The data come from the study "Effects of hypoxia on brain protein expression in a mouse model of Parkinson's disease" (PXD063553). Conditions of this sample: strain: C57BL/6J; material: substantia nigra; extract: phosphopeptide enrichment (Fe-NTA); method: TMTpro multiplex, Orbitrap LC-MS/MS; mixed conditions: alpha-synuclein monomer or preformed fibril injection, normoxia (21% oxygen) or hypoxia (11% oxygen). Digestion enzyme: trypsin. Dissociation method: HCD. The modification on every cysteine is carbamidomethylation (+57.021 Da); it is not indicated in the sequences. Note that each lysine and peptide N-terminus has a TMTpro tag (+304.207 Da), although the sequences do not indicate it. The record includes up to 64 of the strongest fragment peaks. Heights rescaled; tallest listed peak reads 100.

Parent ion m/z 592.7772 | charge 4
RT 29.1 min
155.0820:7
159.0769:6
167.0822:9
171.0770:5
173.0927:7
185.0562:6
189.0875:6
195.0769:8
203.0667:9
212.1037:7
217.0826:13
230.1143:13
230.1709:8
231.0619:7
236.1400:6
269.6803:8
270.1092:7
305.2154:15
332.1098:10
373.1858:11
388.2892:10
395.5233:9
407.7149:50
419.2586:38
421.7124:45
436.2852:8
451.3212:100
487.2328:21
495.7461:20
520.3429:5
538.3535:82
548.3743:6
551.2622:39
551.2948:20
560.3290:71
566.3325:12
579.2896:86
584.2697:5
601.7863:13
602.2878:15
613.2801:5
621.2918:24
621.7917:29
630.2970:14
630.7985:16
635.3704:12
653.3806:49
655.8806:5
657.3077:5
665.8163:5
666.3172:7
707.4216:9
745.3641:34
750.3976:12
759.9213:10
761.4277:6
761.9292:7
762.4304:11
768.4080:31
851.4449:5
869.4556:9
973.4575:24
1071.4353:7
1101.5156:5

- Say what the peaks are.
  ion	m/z
y1	451.3212
b2	579.2896
y2	538.3535
y3	653.3806
b1	419.2586
b4-H3PO4	745.3641
y4	768.4080
b6-H3PO4	973.4575
a2	551.2948
tag ion	305.2154
internal TD	217.0826
internal QT	230.1143
y4-H2O	750.3976
y3-H2O	635.3704
internal TDD	332.1098
y5	869.4556
internal DS	203.0667
y2 2+	269.6803
internal AT-H2O	155.0820
internal QT-H2O	212.1037
internal DD	231.0619
b6	1071.4353
internal AT	173.0927
internal DS-H2O	185.0562
internal TD-CO	189.0875
internal TG	159.0769
y5-H2O	851.4449
y2-H2O	520.3429
b7-H3PO4	1101.5156

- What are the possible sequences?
  1) NCPS(+79.97)PMQTGAATDDSK, almost certain

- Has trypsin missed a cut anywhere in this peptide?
  None.

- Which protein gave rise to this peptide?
  ELAV-like protein 4 (Elavl4, Q61701), residues 35 to 50.

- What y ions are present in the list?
  y1, y2, y3, y4 and y5.